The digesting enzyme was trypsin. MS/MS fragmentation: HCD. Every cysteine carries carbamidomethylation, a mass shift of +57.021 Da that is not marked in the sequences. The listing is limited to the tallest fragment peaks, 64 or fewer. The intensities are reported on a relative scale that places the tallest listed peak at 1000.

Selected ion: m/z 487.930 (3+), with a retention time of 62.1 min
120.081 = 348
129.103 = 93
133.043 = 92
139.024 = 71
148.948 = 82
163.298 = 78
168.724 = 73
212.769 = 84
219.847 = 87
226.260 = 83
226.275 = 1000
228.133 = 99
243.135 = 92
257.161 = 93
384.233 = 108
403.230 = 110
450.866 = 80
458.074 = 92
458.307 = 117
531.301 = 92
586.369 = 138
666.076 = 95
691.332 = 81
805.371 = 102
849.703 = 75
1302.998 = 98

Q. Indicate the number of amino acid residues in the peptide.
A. The peptide is 12 residues long.

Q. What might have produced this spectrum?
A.
1. RNLFCNAQALVR, probability 99%

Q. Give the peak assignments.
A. y4 at 458.307; y5 at 586.369; b3 at 384.233; b4 at 531.301; b5 at 691.332; b6 at 805.371; y2-NH3 at 257.161; Imm-F at 120.081; Imm-C(cam) at 133.043

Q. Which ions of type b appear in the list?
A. b3, b4, b5 and b6.